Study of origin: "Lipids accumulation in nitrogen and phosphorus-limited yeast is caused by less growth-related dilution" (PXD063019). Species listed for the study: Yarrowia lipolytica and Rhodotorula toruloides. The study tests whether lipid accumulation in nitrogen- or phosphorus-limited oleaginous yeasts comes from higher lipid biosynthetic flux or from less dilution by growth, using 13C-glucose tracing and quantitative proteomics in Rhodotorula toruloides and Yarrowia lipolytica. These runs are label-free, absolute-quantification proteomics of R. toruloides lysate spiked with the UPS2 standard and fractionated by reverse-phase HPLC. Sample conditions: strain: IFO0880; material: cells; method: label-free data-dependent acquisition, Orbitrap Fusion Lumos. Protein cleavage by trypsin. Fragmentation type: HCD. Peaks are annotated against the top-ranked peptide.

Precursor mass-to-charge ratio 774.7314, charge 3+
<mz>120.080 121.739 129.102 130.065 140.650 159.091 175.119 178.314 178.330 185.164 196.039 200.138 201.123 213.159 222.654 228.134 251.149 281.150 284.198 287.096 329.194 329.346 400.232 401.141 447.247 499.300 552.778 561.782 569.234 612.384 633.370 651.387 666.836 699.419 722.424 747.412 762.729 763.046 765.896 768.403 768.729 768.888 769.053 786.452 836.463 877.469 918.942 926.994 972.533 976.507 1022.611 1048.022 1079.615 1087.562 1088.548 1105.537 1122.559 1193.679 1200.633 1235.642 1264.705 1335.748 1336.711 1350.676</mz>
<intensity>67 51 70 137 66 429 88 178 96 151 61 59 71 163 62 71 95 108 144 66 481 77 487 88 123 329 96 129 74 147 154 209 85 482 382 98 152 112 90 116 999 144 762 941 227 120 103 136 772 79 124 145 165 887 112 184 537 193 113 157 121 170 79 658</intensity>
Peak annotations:
| m/z | ion |
|---|---|
| 175.119 | y1 +R |
| 329.194 | y3 +GP |
| 400.232 | y4 +A |
| 499.300 | y5 +V |
| 612.384 | y6 +L |
| 699.419 | y7 +S |
| 786.452 | y8 +S |
| 972.533 | y9 +W |
| 1087.562 | y10 +D |
| 1200.633 | y11 +L |
| 251.149 | b2 +HL |
| 651.387 | b6 |
| 722.424 | b7 +A |
| 836.463 | b8 +N |
| 447.247 | b9^2 +G |
| 1122.559 | b12 +GGD |
| 561.782 | b12^2 |
| 1235.642 | b13 +L |
| 1350.676 | b14 +D |
| 768.888 | b15^2 +W |
| 633.370 | b6-H2O |
| 1105.537 | b12-NH3 |
| 552.778 | b12-H2O^2 |
| 666.836 | b14-H2O^2 |
| 768.729 | prec-H2O^3 |
| 769.053 | prec-NH3^3 |
| 185.164 | int. LV-CO |
| 201.123 | int. VT |
| 213.159 | int. LV |
| 228.134 | int. VAG |
| 284.198 | int. LVA |
| 159.091 | Imm-W |
Putative IDs:
1. HLVTSLANGGGDLDWSSLVAGPR, 99%
Mods: none | Monoisotopic mass: 2321.1764 Da | Intensity explained: 76% | Bonds covered: 15 of 22 | Precursor neutral mass: 2321.172 Da | Order not shown by the fragments: H1-L2, V3-L6, G10-D12, G21-P22